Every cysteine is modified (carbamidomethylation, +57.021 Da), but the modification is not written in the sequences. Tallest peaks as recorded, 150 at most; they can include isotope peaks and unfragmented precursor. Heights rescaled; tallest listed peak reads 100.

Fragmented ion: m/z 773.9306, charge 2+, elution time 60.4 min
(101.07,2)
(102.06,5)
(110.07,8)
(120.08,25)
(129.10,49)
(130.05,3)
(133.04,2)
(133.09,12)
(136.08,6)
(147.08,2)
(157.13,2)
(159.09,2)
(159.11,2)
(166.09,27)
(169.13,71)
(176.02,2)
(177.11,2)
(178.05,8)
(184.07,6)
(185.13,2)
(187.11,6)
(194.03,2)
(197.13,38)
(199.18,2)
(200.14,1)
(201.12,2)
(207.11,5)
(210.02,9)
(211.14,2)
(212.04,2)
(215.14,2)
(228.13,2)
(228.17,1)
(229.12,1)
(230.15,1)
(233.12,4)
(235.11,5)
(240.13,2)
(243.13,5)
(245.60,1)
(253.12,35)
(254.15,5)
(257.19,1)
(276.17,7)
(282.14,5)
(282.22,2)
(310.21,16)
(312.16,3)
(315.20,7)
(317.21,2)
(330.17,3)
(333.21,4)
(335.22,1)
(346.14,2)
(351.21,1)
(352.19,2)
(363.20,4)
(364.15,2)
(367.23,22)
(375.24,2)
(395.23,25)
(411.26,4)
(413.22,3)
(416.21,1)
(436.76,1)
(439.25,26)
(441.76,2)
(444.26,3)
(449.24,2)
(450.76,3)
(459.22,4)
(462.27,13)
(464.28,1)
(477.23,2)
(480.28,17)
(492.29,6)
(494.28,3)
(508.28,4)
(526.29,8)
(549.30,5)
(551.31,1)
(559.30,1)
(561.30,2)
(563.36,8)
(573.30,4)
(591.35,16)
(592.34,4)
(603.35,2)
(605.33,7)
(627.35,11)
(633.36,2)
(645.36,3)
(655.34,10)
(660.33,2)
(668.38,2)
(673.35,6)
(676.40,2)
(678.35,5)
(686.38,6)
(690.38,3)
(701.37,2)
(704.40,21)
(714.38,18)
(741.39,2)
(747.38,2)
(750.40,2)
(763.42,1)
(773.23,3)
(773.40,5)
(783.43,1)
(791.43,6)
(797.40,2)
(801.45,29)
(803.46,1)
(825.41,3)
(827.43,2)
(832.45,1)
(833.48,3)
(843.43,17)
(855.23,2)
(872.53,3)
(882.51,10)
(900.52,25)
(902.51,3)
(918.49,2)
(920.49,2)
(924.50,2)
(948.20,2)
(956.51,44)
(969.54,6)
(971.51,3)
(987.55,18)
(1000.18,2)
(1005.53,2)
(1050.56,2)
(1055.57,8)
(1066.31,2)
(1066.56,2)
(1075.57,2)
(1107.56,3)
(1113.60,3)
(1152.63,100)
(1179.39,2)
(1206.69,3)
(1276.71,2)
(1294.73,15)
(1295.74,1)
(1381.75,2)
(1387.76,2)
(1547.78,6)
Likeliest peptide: [Gln->pyro-Glu]-QGLLPVLESFKVSF (0.99)
Modifications: cyclisation to pyroglutamate on the N-terminus
Formula: C75H115N15O20
Theoretical neutral mass: 1545.8443 Da
Explained intensity: 59%
Organism: Homo sapiens
Order taken from the database: Q1-L3
Annotated peaks: [(101.07, "immonium Q"), (102.06, "immonium E"), (120.08, "immonium F"), (159.11, "VS-CO internal"), (166.09, "y1+"), (169.13, "PV-CO internal"), (187.11, "VS internal"), (197.13, "PV internal"), (211.14, "LP internal"), (215.14, "LE-CO internal"), (228.17, "KV internal"), (235.11, "y2-H2O+"), (243.13, "LE internal"), (253.12, "y2+"), (254.15, "a3+"), (276.17, "FK internal"), (282.14, "b3+"), (310.21, "LPV internal"), (312.16, "LES-H2O internal"), (330.17, "LES internal"), (346.14, "ESF-H2O internal"), (352.19, "y3+"), (363.20, "SFK internal"), (364.15, "ESF internal"), (367.23, "a4+"), (375.24, "FKV internal"), (395.23, "b4+"), (439.25, "PVLE internal"), (462.27, "y4-H2O+"), (477.23, "LESF internal"), (480.28, "y4+"), (526.29, "PVLES internal"), (563.36, "a6+"), (591.35, "b6+"), (627.35, "y5+"), (633.36, "y11++"), (673.35, "PVLESF internal"), (714.38, "y6+"), (825.41, "y7-H2O+"), (833.48, "b8+"), (843.43, "y7+"), (956.51, "y8+"), (1055.57, "y9+"), (1152.63, "y10+"), (1294.73, "b12+"), (1295.74, "b12+ M+1")]

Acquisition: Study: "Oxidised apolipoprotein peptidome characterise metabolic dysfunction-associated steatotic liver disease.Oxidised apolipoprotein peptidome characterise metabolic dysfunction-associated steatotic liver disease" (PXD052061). The analysed material came from Homo sapiens. Recorded for this sample: material: serum. The peptides went into the measurement without being digested by a protease. Run on Q Exactive.